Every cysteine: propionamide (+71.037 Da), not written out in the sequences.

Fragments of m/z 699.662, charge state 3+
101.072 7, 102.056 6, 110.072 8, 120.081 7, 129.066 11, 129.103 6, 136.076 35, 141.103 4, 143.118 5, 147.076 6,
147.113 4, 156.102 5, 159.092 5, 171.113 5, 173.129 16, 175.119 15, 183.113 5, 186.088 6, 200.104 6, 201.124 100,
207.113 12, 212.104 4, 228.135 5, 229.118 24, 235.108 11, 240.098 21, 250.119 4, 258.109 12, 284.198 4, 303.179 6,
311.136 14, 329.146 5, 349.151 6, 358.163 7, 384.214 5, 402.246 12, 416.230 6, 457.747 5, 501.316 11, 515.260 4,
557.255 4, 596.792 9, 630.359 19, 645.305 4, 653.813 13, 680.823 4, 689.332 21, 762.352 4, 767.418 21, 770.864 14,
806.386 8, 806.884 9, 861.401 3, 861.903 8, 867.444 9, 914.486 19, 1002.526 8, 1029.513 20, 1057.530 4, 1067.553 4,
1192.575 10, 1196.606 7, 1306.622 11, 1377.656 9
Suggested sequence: DIEQAYANYDFHEVVQR
Est. probability: 0.99
Molecular formula: C93H133N25O31 | Calculated mass: 2095.9599 Da | Bonds covered: 15 of 16 | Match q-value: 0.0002 | Measured neutral mass: 2095.964 Da | Stretches of unproven order: D1-I2
Peaks accounted for:
101.072 immonium Q
102.056 immonium E
110.072 immonium H
120.081 immonium F
136.076 immonium Y
175.119 y1
186.088 internal AN
200.104 internal QA
201.124 a2
207.113 internal AY-CO
228.135 internal VQ
229.118 b2
235.108 internal AY
240.098 internal EQ-H2O
258.109 internal EQ
303.179 y2
311.136 internal EQA-H2O
329.146 internal EQA
349.151 internal YAN
358.163 b3
384.214 y6 2+
402.246 y3
457.747 y7 2+
501.316 y4
515.260 y8 2+
557.255 b5
596.792 y9 2+
630.359 y5
645.305 y10-NH3 2+
653.813 y10 2+
680.823 y11-NH3 2+
689.332 y11 2+
762.352 y12-NH3 2+
767.418 y6
770.864 y12 2+
806.386 y13 2+
806.884 y13 2+ isotope
861.401 y14-H2O 2+
861.903 y14-NH3 2+
914.486 y7
1029.513 y8
1192.575 y9
1306.622 y10
1377.656 y11

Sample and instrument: Proteins were subjected to digestion with trypsin. Which instrument? Q Exactive.